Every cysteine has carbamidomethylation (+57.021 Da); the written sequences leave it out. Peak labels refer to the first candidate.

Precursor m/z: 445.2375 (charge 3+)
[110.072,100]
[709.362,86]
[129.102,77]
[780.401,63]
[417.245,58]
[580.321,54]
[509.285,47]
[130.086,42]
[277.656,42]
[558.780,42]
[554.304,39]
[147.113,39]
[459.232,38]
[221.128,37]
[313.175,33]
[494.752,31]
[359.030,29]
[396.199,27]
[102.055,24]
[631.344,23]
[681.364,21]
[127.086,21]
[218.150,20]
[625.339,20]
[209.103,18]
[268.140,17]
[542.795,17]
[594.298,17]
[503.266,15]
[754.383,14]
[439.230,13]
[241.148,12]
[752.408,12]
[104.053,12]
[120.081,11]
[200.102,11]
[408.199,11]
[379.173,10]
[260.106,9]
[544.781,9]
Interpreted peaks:
147.113: y1 +K
218.150: y2 +A
417.245: y4 +AQ
554.304: y5 +H
277.656: y5^2+
625.339: y6 +A
313.175: y6^2+
754.383: y7 +E
268.140: b2 +[-17.0265]-QR
396.199: b3 +Q
509.285: b4 +L
580.321: b5 +A
709.362: b6 +E
780.401: b7 +A
459.232: b8^2+ +H
494.752: b9^2+ +A
558.780: b10^2+ +Q
594.298: b11^2+ +A
129.102: y1-H2O
130.086: y1-NH3
379.173: b3-NH3
681.364: a6
752.408: a7
439.230: precursor-H2O^3+
200.102: int. AQ
209.103: int. AH
408.199: int. AHAQ
102.055: Imm-E
110.072: Imm-H
Peptide: [-17.0265]-QRQLAEAHAQAK
Certainty: 0.99
Alternative assignments: none in contention
Modified residues: cyclisation to pyroglutamate on the N-terminus
Molecular formula: C56H92N20O18
Calculated mass: 1332.6898 Da
Mass error: +0.6 ppm
Explained intensity: 84%
Source protein: Plectin (PLEC, Q15149)
Species: Homo sapiens
Precursor neutral mass: 1332.691 Da
Stretches of unproven order: Q1-R2

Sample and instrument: Sample from Homo sapiens. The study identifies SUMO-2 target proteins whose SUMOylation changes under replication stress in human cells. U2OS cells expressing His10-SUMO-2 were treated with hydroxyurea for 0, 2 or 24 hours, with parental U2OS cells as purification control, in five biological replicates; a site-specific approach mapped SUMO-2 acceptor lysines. Cleaved with trypsin. Tandem mass spectra were obtained by HCD.